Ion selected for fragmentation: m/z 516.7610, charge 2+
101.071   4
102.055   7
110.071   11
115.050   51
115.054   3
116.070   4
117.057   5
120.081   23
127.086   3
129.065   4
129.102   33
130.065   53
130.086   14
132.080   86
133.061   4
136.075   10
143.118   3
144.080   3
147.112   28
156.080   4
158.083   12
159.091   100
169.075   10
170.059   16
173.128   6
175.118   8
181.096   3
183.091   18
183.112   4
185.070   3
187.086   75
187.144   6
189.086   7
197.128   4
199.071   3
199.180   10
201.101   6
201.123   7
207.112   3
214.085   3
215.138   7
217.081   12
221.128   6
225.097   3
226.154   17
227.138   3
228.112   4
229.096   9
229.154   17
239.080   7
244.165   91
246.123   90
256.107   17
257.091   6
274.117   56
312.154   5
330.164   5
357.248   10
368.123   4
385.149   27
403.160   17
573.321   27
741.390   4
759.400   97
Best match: SWWSELPK
Confidence: 98%
Runners-up: -
PTMs: none
Molecular formula: C50H69N11O13
Error: -0.2 ppm
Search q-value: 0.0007
Measured neutral mass: 1031.507 Da
Residues the ladder does not order: S1-W2, S4-E5
Assignments: 147.112 (y1), 244.165 (y2), 357.248 (y3), 573.321 (y5), 759.400 (y6), 274.117 (b2), 129.102 (y1-H2O), 130.086 (y1-NH3), 226.154 (y2-H2O), 227.138 (y2-NH3), 741.390 (y6-H2O), 256.107 (b2-H2O), 246.123 (a2), 189.086 (int. SE-CO), 199.071 (int. SE-H2O), 217.081 (int. SE), 312.154 (int. SEL-H2O), 330.164 (int. SEL), 385.149 (int. WSE-H2O), 403.160 (int. WSE), 102.055 (imm. E), 159.091 (imm. W)

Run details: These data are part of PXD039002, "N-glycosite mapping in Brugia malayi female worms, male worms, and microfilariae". The sample was obtained from Brugia malayi. Sample conditions: material: microfilariae; time: microfilariae; treatment: PNGase F deglycosylation in 18O water; extract: total tryptic peptides (no enrichment). Proteins were subjected to digestion with trypsin. Instrument: Q Exactive, HCD.